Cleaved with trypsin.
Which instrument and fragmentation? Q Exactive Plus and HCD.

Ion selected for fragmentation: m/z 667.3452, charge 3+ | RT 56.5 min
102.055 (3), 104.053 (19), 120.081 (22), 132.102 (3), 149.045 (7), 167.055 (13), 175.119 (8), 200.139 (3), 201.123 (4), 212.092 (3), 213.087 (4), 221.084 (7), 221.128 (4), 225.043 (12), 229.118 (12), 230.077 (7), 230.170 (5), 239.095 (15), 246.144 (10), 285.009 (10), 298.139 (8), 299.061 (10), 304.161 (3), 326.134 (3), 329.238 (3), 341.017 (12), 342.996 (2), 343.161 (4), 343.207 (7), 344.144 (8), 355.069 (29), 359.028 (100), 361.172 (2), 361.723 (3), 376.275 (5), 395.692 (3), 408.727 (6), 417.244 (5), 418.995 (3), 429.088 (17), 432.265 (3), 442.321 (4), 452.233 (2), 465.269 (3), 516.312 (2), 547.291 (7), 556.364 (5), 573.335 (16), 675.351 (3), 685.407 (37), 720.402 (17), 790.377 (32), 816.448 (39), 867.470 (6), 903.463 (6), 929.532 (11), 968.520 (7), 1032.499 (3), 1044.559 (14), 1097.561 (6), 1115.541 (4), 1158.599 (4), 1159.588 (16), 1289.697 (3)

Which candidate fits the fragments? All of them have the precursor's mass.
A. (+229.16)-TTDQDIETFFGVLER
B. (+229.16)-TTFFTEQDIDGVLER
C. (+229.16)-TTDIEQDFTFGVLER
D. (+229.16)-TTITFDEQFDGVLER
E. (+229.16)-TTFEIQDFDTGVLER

A, that is, (+229.16)-TTDQDIETFFGVLER.

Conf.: 99%
Explained peaks:
102.06 imm. E
120.08 imm. F
175.12 y1
230.17 whole tag
304.16 y2
417.24 y3
432.27 b2
516.31 y4
547.29 b3
573.34 y5
675.35 b4
720.40 y6
790.38 b5
867.47 y7
903.46 b6
968.52 y8
1032.50 b7
1097.56 y9
1115.54 b8-18